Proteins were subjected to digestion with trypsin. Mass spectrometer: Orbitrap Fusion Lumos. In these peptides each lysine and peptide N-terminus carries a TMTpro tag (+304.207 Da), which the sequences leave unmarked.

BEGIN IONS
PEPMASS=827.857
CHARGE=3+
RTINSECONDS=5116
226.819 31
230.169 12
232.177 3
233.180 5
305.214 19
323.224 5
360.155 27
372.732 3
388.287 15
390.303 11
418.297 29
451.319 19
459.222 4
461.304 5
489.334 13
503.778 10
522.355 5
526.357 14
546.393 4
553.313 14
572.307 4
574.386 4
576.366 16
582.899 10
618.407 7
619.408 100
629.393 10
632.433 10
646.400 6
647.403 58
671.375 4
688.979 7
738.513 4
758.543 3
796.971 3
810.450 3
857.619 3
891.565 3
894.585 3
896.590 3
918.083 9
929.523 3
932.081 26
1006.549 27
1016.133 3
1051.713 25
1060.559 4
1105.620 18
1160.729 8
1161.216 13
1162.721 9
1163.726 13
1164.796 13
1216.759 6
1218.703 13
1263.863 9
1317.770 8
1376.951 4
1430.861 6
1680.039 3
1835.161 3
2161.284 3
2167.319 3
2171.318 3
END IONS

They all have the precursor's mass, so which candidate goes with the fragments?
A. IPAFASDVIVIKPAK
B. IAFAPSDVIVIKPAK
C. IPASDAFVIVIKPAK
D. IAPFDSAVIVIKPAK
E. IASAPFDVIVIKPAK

Answer: E, IASAPFDVIVIKPAK. Per candidate, the matched b and y ions number 20 for A, 21 for B, 20 for C, 21 for D and 25 for E.

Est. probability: 99%
Ion assignments:
y1 451.319
y2 522.355
y3 619.408
y4 1051.713
y4²⁺ 526.357
y5 1164.796
y5²⁺ 582.899
y6 1263.863
y6²⁺ 632.433
y7 1376.951
y7²⁺ 688.979
y8²⁺ 738.513
y11 1835.161
y11²⁺ 918.083
b1 418.297
b2 489.334
b3 576.366
b4 647.403
b7 1006.549
b8 1105.620
b9 1218.703
b10 1317.770
b11 1430.861
b12²⁺ 932.081
b14²⁺ 1016.133
y5-NH3²⁺ 574.386
b4-H2O 629.393
a1 390.303
int(PFD) 360.155
int(PFDV) 459.222
int(IK) 546.393
int(PFDVI) 572.307
int(PFDVIV) 671.375
int(IVIK) 758.543
tag ion 305.214